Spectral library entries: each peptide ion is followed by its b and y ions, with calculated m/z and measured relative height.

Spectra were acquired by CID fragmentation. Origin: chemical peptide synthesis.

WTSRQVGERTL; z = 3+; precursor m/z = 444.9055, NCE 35
132.1019 [0.04] (y(1))
195.1290 [0.01] (y(3)++)
233.1496 [0.01] (y(2))
266.1373 [0.01] (b(4)++)
288.1343 [0.22] (b(2))
288.1610 [0.22] (y(5)++)
330.1666 [0.05] (b(5)++)
337.6952 [0.06] (y(6)++)
375.1663 [0.01] (b(3))
379.7008 [0.17] (b(6)++)
389.2507 [0.06] (y(3))
401.7245 [0.15] (y(7)++)
408.2116 [0.02] (b(7)++)
472.7329 [0.01] (b(8)++)
479.7751 [0.06] (y(8)++)
518.2933 [0.14] (y(4))
523.2911 [0.96] (y(9)++)
531.2674 [0.01] (b(4))
550.7834 [0.01] (b(9)++)
573.8149 [1.00] (y(10)++)
575.3148 [0.85] (y(5))
601.3073 [0.22] (b(10)++)
659.3260 [0.02] (b(5))
674.3832 [0.04] (y(6))
758.3944 [0.02] (b(6))
802.4418 [0.01] (y(7))
815.4158 [0.01] (b(7))

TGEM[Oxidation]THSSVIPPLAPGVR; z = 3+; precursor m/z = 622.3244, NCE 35
214.6344 [0.01] (y(4)++)
274.1874 [0.01] (y(2))
288.1190 [0.01] (b(3))
331.2088 [0.01] (y(3))
337.1341 [0.01] (b(6)++)
355.2214 [0.03] (y(7)++)
380.6501 [0.01] (b(7)++)
403.7478 [1.00] (y(8)++)
424.1662 [0.01] (b(8)++)
428.2616 [0.02] (y(4))
435.1544 [0.01] (b(4))
460.2898 [0.03] (y(9)++)
473.7004 [0.03] (b(9)++)
499.2987 [0.02] (y(5))
530.2424 [0.20] (b(10)++)
536.2021 [0.01] (b(5))
553.3400 [0.01] (y(11)++)
578.7688 [0.08] (b(11)++)
596.8561 [0.01] (y(12)++)
612.3828 [0.01] (y(6))
665.3855 [0.01] (y(13)++)
709.4355 [0.06] (y(7))
715.9094 [0.01] (y(14)++)
719.3558 [0.02] (b(14)++)
760.2930 [0.01] (b(7))
789.4271 [0.01] (y(15)++)
806.4883 [0.17] (y(8))
845.9271 [0.01] (b(17)++)
847.3251 [0.01] (b(8))
882.4591 [0.01] (y(17)++)
919.5724 [0.01] (y(9))
946.3935 [0.03] (b(9))
1018.6407 [0.01] (y(10))
1059.4775 [0.26] (b(10))
1105.6729 [0.01] (y(11))

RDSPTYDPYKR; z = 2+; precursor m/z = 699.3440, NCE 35
272.1353 [0.02] (b(2))
279.1375 [0.01] (b(5)++)
303.2139 [0.01] (y(2))
359.1674 [0.01] (b(3))
418.1827 [0.01] (b(7)++)
421.2138 [0.01] (y(6)++)
456.2201 [0.01] (b(4))
466.2773 [0.01] (y(3))
466.7090 [0.01] (b(8)++)
471.7376 [0.01] (y(7)++)
548.2407 [0.01] (b(9)++)
557.2678 [0.01] (b(5))
563.3300 [0.94] (y(4))
612.2882 [0.01] (b(10)++)
621.2935 [0.01] (y(10)++)
678.3569 [0.01] (y(5))
720.3311 [0.01] (b(6))
835.3581 [1.00] (b(7))
841.4203 [0.01] (y(6))
932.4108 [0.01] (b(8))
942.4680 [0.01] (y(7))
1039.5208 [0.01] (y(8))
1095.4741 [0.01] (b(9))
1126.5527 [0.03] (y(9))
1223.5691 [0.07] (b(10))
1241.5797 [0.01] (y(10))

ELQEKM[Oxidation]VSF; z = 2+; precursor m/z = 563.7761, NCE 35
166.0863 [0.20] (y(1))
243.1339 [0.07] (b(2))
253.1183 [1.00] (y(2))
314.1622 [0.01] (y(5)++)
352.1867 [0.09] (y(3))
371.1925 [0.07] (b(3))
388.1864 [0.02] (b(6)++)
437.7206 [0.06] (b(7)++)
442.7128 [0.40] (y(7)++)
481.2366 [0.72] (b(8)++)
499.2221 [0.11] (y(4))
499.2548 [0.11] (y(8)++)
500.2351 [0.10] (b(4))
627.3171 [0.38] (y(5))
628.3301 [0.09] (b(5))
756.3597 [0.31] (y(6))
775.3655 [0.08] (b(6))
874.4339 [0.71] (b(7))
884.4182 [0.19] (y(7))
961.4659 [0.37] (b(8))
997.5023 [0.01] (y(8))

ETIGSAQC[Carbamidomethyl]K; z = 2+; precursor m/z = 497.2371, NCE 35
147.1128 [0.02] (y(1))
231.0975 [0.04] (b(2))
297.1392 [0.01] (y(5)++)
307.1435 [0.15] (y(2))
325.6500 [0.01] (y(6)++)
344.1816 [0.02] (b(3))
382.1920 [0.32] (y(7)++)
401.2031 [0.02] (b(4))
432.7158 [0.03] (y(8)++)
435.2020 [0.17] (y(3))
488.2351 [1.00] (b(5))
506.2391 [0.33] (y(4))
559.2722 [0.02] (b(6))
593.2712 [0.17] (y(5))
650.2927 [0.60] (y(6))
687.3308 [0.02] (b(7))
763.3767 [0.13] (y(7))
847.3615 [0.02] (b(8))
864.4244 [0.01] (y(8))

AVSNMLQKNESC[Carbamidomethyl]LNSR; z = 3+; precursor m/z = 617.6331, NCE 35
175.1190 [0.01] (y(1))
245.1426 [0.08] (y(4)++)
258.1448 [0.09] (b(3))
262.1510 [0.08] (y(2))
325.1580 [0.08] (y(5)++)
368.6740 [0.08] (y(6)++)
372.1878 [0.05] (b(4))
376.1939 [0.20] (y(3))
433.1953 [0.07] (y(7)++)
489.2780 [0.32] (y(4))
490.2167 [0.09] (y(8)++)
503.2282 [0.19] (b(5))
554.2642 [0.34] (y(9)++)
558.2793 [0.83] (b(10)++)
601.7953 [0.54] (b(11)++)
618.2935 [0.01] (y(10)++)
649.3086 [0.38] (y(5))
674.8355 [0.33] (y(11)++)
681.8107 [0.23] (b(12)++)
736.3406 [0.63] (y(6))
738.3527 [0.32] (b(13)++)
740.3558 [0.12] (y(12)++)
744.3709 [0.22] (b(7))
795.3741 [0.28] (b(14)++)
797.3773 [0.10] (y(13)++)
840.8932 [1.00] (y(14)++)
865.3832 [0.11] (y(7))
872.4658 [0.08] (b(8))
890.4274 [0.04] (y(15)++)
979.4261 [0.04] (y(8))
986.5088 [0.06] (b(9))
1107.5211 [0.02] (y(9))
1115.5514 [0.07] (b(10))
1202.5834 [0.03] (b(11))
1348.6638 [0.01] (y(11))
1479.7042 [0.01] (y(12))